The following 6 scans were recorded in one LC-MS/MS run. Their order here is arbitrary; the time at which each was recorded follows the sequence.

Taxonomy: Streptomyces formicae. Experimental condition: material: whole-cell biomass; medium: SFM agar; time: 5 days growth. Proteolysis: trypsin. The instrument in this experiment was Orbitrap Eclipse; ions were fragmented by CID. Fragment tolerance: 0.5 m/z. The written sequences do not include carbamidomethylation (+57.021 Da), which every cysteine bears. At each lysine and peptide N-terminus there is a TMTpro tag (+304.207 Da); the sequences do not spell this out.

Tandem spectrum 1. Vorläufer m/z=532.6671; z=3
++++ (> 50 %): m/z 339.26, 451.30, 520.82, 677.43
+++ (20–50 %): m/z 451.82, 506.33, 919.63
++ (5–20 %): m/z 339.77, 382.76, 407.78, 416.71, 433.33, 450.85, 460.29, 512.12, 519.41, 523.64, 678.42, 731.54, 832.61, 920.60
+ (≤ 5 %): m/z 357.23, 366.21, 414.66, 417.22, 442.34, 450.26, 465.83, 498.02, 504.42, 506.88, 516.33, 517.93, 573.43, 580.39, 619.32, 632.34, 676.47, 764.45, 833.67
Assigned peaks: 451.30 = y1 +K, 580.39 = y2 +E, 677.43 = y3 +P, 339.26 = y3²⁺, 764.45 = y4 +S, 382.76 = y4²⁺, 632.34 = b3 +LIT, 731.54 = b4 +V, 832.61 = b5 +T, 416.71 = b5²⁺, 919.63 = b6 +S, 460.29 = b6²⁺, 573.43 = b8²⁺ +PE, 357.23 = b4-H2O²⁺, 407.78 = b5-H2O²⁺, 433.33 = y5²⁺ or y1-H2O, 678.42 = y3 M+1, 833.67 = b5 M+1, 920.60 = b6 M+1
First choice: LITVTSPEK [0.99]
Retention time: 71.6 min

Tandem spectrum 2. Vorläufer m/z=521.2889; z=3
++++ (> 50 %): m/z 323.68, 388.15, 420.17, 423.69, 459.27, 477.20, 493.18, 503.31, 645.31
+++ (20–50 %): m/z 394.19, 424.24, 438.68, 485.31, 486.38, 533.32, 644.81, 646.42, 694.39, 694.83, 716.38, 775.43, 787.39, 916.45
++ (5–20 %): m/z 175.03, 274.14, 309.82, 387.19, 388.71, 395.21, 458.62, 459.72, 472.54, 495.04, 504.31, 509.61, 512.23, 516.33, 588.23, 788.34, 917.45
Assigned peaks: 175.03 = y1 +R, 274.14 = y2 +V, 387.19 = y3 +I, 516.33 = y4 +E, 645.31 = y5 +E, 323.68 = y5²⁺, 716.38 = y6 +A, 787.39 = y7 +A, 394.19 = y7²⁺, 916.45 = y8 +E, 458.62 = y8²⁺, 533.32 = b2 +NN, 775.43 = b4 +LE, 423.69 = b5²⁺ +A, 459.72 = b6²⁺ +A, 588.23 = b8²⁺ +EE, 644.81 = b9²⁺ +I, 694.39 = b10²⁺ +V, 788.34 = y7 M+1
First choice: NNLEAAEEIVR [0.99]
Retention time: 65.0 min

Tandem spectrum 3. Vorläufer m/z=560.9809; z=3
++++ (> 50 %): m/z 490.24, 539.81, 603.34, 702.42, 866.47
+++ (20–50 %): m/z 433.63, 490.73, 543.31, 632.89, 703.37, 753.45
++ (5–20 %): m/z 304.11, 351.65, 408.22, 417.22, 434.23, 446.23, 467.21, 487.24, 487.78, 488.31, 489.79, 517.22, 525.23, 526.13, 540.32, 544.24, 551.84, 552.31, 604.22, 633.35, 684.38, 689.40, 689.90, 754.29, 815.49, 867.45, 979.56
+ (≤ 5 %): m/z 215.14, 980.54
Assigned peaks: 304.11 = y2 +ER, 417.22 = y3 +L, 488.31 = y4 +A, 603.34 = y5 +D, 702.42 = y6 +V, 351.65 = y6²⁺, 815.49 = y7 +I, 408.22 = y7²⁺, 753.45 = b3 +FWD, 866.47 = b4 +L, 979.56 = b5 +I, 490.24 = b5²⁺, 539.81 = b6²⁺ +V, 632.89 = b8²⁺ +DA, 689.40 = b9²⁺ +L, 684.38 = y6-H2O, 604.22 = y5 M+1, 703.37 = y6 M+1, 754.29 = b3 M+1, 867.45 = b4 M+1, 980.54 = b5 M+1
First choice: FWDLIVDALER [0.99]
Retention time: 115.5 min

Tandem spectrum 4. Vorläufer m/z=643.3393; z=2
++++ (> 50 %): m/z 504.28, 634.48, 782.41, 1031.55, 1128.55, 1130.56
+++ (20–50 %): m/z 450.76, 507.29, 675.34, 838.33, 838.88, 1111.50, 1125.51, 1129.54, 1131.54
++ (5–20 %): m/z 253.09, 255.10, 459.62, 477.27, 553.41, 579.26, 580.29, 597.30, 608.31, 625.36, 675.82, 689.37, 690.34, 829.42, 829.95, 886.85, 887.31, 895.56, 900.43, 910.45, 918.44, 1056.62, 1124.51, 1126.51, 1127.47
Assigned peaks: 782.41 = y6, 910.45 = y7 +Q, 895.56 = b5, 1111.50 = b7 +SE, 504.28 = y4 or b2, 634.48 = precursor-H2O²⁺
First choice: AQYDLSER [0.99]
Retention time: 46.2 min

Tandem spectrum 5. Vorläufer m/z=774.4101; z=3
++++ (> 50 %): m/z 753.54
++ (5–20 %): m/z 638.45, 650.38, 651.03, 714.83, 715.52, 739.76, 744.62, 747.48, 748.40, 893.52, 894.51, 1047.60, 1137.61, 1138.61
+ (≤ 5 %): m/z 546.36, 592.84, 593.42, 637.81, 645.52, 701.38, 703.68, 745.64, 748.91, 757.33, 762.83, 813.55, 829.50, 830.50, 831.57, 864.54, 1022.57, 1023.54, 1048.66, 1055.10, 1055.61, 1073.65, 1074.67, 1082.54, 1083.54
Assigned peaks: 893.52 = y7, 1022.57 = y8 +E, 1137.61 = y9 +D, 637.81 = y10²⁺ +H, 546.36 = b2 +QL, 645.52 = b3 +V, 744.62 = b4 +V, 1047.60 = b7 +SSE, 650.38 = b9²⁺ +HD, 714.83 = b10²⁺ +E, 745.64 = b4 M+1, 894.51 = y7 M+1, 1048.66 = b7 M+1
First choice: QLVVSSEHDEPVVM[Oxidation]YLR [0.99]
Retention time: 72.5 min

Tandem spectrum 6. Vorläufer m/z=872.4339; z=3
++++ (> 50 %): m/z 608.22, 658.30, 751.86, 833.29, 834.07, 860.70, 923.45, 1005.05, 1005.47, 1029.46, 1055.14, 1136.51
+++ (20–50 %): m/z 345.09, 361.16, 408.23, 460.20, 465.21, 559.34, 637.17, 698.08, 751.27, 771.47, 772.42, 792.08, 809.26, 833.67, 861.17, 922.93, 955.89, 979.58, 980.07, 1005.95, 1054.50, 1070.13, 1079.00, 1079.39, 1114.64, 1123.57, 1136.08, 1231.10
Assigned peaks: 345.09 = y3 +LGR, 460.20 = y4 +D, 559.34 = y5 +V, 658.30 = y6 +V, 771.47 = y7 +I, 1114.64 = y10 +DEV, 408.23 = b5²⁺, 1029.46 = b7 +LT, 608.22 = b9²⁺ +GE, 751.27 = b13²⁺, 809.26 = b14²⁺ +D, 922.93 = b16²⁺ +EV, 979.58 = b17²⁺ +I, 1136.51 = b20²⁺ +VVD, 772.42 = y7 M+1
First choice: HSGDNLTGEGGGDDEVIVVDLGR [0.99]
Retention time: 66.6 min